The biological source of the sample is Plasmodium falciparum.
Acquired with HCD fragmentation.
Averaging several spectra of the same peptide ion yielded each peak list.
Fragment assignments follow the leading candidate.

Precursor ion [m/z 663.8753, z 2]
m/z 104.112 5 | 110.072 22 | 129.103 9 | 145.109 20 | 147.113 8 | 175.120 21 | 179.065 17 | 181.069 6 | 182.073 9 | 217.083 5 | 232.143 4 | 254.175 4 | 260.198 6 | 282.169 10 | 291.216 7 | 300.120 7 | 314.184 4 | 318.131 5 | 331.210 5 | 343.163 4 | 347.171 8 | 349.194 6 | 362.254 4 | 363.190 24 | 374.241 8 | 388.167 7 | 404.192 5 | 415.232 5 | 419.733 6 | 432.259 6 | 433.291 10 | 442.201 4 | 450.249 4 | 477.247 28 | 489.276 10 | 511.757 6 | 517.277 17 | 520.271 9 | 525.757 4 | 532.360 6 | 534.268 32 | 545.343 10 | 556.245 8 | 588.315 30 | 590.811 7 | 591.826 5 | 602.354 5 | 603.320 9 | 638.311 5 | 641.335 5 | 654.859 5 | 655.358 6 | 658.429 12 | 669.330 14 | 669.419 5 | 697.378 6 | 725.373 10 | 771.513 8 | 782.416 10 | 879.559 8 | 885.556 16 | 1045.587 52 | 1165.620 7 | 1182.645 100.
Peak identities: y9 1045.587, immonium H 110.072, y1 175.120, cleaved tag 145.109, y8 885.556, b4 669.330, y6 658.429, y5 545.343, b5 782.416, b1 282.169, y7 771.513, b3 556.245, C(cam)NL internal 388.167, y4 432.259, a4 641.335, y4-NH3 415.232, y3 331.210, b2 442.201, a1 254.175, y3-NH3 314.184
Call: (itraq4)-HC(cam)NLLLTGVR (99%)
Molecular formula: C54[13C]3H99N18[15N]O15S
Bond coverage: 8 of 9